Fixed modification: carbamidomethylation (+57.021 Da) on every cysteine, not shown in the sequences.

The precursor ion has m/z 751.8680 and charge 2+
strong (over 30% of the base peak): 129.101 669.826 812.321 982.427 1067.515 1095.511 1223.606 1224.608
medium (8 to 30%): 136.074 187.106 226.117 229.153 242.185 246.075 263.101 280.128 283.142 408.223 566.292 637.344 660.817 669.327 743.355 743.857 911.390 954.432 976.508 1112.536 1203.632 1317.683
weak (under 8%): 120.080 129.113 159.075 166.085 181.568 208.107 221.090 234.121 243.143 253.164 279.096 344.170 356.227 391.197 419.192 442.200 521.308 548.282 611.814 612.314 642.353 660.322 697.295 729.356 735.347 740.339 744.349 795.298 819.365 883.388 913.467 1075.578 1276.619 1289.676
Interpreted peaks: b9+ at 1095.51, b8+ at 982.43, a9+ at 1067.52, b6+ at 812.32, b10+ isotope at 1224.61, b11++ isotope at 669.83, b10+ at 1223.61, b7+ at 911.39, b11-NH3++ at 660.82, b11++ at 669.33, y3+ at 408.22, a8+ at 954.43, y2+ at 280.13, y2-NH3+ at 263.10, precursor-NH3++ isotope at 743.86, internal LK at 242.19, Imm-Y at 136.07, precursor-NH3++ at 743.36, a2+ at 283.14, b11-H2O++ at 660.32, b5+ at 697.30, Imm-F at 120.08, y3-NH3+ at 391.20, y1+ at 166.09, internal KN at 243.14, Imm-R at 129.11, b6-NH3+ at 795.30, internal LKN at 356.23, a7+ at 883.39, y4+ at 521.31
Candidate sequences: {"YFDRDDVALKNF": "99%"}
Mods: none | Formula: C69H99N17O21 | Monoisotopic mass: 1501.7201 Da | Precursor mass error: +0.9 ppm | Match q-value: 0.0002 | Source protein: Ferritin heavy chain (FTH1, P02794) | Position in protein: 41-52 | Species: Homo sapiens | Neutral mass: 1501.721 Da | Residues the ladder does not order: Y1-D5

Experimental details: This one is from Homo sapiens. Enzyme used for proteolysis: chymotrypsin. Fragment spectra were generated by HCD and measured on Orbitrap Eclipse.